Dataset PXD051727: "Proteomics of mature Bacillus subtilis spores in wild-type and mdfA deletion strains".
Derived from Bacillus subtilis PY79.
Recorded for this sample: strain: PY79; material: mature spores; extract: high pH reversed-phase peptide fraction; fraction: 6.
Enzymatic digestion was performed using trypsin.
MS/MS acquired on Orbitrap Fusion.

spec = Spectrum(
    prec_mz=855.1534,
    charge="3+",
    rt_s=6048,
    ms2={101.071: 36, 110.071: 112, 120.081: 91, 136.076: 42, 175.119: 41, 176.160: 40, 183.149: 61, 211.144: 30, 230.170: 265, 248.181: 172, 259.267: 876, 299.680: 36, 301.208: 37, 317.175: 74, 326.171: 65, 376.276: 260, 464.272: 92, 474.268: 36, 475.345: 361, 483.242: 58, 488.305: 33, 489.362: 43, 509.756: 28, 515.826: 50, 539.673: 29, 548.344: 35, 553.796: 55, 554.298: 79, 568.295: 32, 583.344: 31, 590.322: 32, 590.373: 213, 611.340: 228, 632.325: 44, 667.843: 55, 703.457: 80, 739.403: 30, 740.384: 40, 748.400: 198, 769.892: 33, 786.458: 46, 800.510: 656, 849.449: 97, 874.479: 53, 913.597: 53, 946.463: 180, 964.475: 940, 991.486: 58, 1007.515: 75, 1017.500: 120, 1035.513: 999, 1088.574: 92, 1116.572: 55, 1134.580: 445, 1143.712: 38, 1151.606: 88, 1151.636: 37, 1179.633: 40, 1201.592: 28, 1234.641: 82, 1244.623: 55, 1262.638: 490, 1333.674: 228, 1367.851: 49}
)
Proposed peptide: (+229.16)-AYFHTDAVQAFGLLPIDVK(+229.16)
Confidence in the match: highly likely, 90%
Next best: none
Chemical formula: C116[13C]8H189N25[15N]2O31
Matched intensity: 73%
Bonds covered: 16 of 18
Measured neutral mass: 2562.438 Da
Peaks accounted for:
imm Q 101.071
imm H 110.071
imm F 120.081
imm Y 136.076
int LP-CO 183.149
int LP 211.144
intact tag 230.170
b_1 301.208
int PID 326.171
y_1 376.276
b_2 464.272
y_2 475.345
a_3 583.344
y_3 590.373
b_3 611.340
y_4 703.457
b_4 748.400
y_5 800.510
b_5 849.449
y_6 913.597
b_6-H2O 946.463
b_6 964.475
a_7 1007.515
b_7-H2O 1017.500
b_7 1035.513
b_8-H2O 1116.572
b_8 1134.580
a_9 1234.641
b_9-H2O 1244.623
b_9 1262.638
b_10 1333.674